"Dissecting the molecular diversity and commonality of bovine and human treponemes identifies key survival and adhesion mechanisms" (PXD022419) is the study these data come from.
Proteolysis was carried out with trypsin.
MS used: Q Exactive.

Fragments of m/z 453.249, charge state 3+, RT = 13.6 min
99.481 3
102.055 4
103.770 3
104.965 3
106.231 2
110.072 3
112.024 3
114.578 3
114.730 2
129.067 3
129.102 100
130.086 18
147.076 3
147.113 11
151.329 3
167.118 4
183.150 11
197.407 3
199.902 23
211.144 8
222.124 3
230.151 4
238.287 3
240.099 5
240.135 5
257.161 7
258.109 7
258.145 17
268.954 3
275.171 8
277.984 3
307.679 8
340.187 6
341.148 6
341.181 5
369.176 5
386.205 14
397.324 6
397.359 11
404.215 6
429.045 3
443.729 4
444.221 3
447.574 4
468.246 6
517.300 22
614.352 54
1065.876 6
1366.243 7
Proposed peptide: KEQETKPLEQK (0.99)
Modifications: none; Formula: C58H100N16O21; Bond coverage: 7 of 10; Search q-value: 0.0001; Measured neutral mass: 1356.725 Da; Stretches of unproven order: K1-E2, E4-K6
Assigned peaks: imm(E) = 102.06, y1-H2O = 129.10, y1-NH3 = 130.09, y1 = 147.11, a2 = 230.15, b2-H2O = 240.14, y2-H2O = 257.16, b2 = 258.15, y2 = 275.17, y5^2 = 307.68, int. PLE = 340.19, b3-NH3 = 369.18, b3 = 386.21, y3 = 404.22, p-NH3^3 = 447.57, int. PLEQ = 468.25, y4 = 517.30, y5 = 614.35